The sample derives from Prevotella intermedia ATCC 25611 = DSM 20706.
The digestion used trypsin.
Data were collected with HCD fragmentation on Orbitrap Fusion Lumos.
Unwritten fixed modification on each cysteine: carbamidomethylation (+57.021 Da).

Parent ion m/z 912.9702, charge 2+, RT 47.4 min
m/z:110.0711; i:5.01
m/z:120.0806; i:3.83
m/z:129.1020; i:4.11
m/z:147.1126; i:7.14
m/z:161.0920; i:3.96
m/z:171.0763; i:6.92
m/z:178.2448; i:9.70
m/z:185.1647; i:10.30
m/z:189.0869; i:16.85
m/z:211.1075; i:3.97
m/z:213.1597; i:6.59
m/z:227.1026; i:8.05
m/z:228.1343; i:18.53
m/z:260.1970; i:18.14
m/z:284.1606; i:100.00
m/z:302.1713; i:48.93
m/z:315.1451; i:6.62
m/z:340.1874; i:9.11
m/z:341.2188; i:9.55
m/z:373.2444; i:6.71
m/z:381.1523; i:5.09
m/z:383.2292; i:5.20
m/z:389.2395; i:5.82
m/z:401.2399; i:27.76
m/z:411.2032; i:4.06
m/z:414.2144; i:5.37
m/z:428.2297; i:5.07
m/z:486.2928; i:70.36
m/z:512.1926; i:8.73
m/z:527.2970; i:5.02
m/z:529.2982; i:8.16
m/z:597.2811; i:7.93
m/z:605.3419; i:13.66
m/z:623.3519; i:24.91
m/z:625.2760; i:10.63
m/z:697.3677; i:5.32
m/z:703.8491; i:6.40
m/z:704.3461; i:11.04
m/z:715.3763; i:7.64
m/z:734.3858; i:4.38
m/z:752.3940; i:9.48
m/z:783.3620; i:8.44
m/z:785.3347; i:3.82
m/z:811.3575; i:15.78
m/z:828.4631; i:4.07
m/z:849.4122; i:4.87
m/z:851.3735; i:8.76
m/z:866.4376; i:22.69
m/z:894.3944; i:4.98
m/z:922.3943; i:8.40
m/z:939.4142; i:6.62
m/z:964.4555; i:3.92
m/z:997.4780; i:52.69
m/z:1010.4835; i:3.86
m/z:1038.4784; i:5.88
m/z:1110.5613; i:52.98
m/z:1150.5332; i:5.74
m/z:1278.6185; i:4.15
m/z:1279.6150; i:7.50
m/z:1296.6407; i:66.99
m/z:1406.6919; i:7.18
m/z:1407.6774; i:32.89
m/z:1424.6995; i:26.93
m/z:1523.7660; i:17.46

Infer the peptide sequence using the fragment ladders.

The precursor at m/z 912.9702, charge 2+, has a neutral mass of 1823.926 Da.

y ladder from the C-terminus, baseline water + proton = 19.018:
y1 147.1126: +128.0948 = K
y2 260.1970: +113.0844 = L/I
y3 389.2395: +129.0425 = E
y4 486.2928: +97.0533 = P
y5 623.3519: +137.0591 = H
y6 752.3940: +129.0421 = E
y7 866.4376: +114.0436 = N
y8 997.4780: +131.0404 = M
y9 1110.5613: +113.0833 = L/I
y10 1296.6407: +186.0794 = W
y11 1424.6995: +128.0588 = Q
y12 1523.7660: +99.0665 = V
Remainder from the last y ion to MH+: 301.17 = unidentified residues

b ladder from the N-terminus, baseline proton = 1.007:
b2 189.0869: +188.0796 = a gap that fits G + M, or S + T (order open)
b3 302.1713: +113.0844 = L/I
b4 401.2399: +99.0686 = V
b5 529.2982: +128.0583 = Q
b6 715.3763: +186.0781 = W
b7 828.4631: +113.0868 = L/I

Sequence with mass gaps: [gap 188.0796]LVQWLMNEHPELK. L is written for L/I.

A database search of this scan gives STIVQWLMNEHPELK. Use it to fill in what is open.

- ST: calculated 188.080, observed 188.0796
Its calculated mass is 1823.924 Da, and the precursor gives 1823.926.

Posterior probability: 0.99
Peak labels: 110.0711 (Imm-H); 129.1020 (y1-18); 147.1126 (y1); 161.0920 (a2); 171.0763 (b2-18); 185.1647 (int IV-28); 189.0869 (b2); 213.1597 (int IV); 227.1026 (int PE); 228.1343 (int VQ); 260.1970 (y2); 284.1606 (b3-18); 302.1713 (b3); 315.1451 (int QW); 340.1874 (int PEL); 341.2188 (int IVQ); 373.2444 (a4); 381.1523 (int NEH); 383.2292 (b4-18); 389.2395 (y3); 401.2399 (b4); 414.2144 (int VQW); 428.2297 (int QWL); 486.2928 (y4); 512.1926 (int MNEH); 527.2970 (int IVQW); 529.2982 (b5); 605.3419 (y5-18); 623.3519 (y5); 697.3677 (b6-18); 703.8491 (y11-18^2+); 704.3461 (y11-17^2+); 715.3763 (b6); 734.3858 (y6-18); 752.3940 (y6); 828.4631 (b7); 849.4122 (y7-17); 866.4376 (y7); 997.4780 (y8); 1110.5613 (y9); 1279.6150 (y10-17); 1296.6407 (y10); 1406.6919 (y11-18); 1407.6774 (y11-17); 1424.6995 (y11); 1523.7660 (y12)